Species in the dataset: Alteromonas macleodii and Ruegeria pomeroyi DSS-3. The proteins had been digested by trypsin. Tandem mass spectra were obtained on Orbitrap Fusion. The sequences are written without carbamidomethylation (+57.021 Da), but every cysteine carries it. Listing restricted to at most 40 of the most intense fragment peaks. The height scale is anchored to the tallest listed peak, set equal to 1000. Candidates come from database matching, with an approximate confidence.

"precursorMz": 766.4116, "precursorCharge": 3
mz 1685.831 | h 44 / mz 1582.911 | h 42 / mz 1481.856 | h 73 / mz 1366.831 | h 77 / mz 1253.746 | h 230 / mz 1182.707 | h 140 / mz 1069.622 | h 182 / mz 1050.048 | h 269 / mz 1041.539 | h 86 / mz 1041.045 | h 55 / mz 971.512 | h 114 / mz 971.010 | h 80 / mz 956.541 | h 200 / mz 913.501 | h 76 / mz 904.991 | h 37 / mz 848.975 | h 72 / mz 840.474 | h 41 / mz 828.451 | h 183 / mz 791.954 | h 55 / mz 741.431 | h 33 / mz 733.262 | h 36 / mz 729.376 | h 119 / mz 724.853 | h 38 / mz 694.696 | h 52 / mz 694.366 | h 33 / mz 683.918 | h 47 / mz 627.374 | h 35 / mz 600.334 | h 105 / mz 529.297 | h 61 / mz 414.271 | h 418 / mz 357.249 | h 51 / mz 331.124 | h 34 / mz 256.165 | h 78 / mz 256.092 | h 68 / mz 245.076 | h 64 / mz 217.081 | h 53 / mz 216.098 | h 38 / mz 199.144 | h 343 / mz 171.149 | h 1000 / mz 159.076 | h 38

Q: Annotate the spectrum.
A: a2 (171.149); y4 (414.271); b2 (199.144); y20^2+ (1050.048); y12 (1253.746); y9 (956.541); y8 (828.451); y10 (1069.622); y11 (1182.707); y7 (729.376); y6 (600.334); y20-17^2+ (1041.539); b3 (256.165); y13 (1366.831); y17^2+ (913.501); y14 (1481.856); y16^2+ (848.975); internal DE (245.076); y5 (529.297); y15^2+ (791.954); y20-18^2+ (1041.045); internal TD (217.081); y3 (357.249); y13^2+ (683.918); y15 (1582.911); internal NT (216.098); internal GT (159.076); y17-17^2+ (904.991); y12^2+ (627.374); internal NTD (331.124); y14^2+ (741.431)

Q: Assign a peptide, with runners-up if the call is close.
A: VVGTDENTDIALLKVEADGPLK
Confidence in the match: confident
Could also be: n/a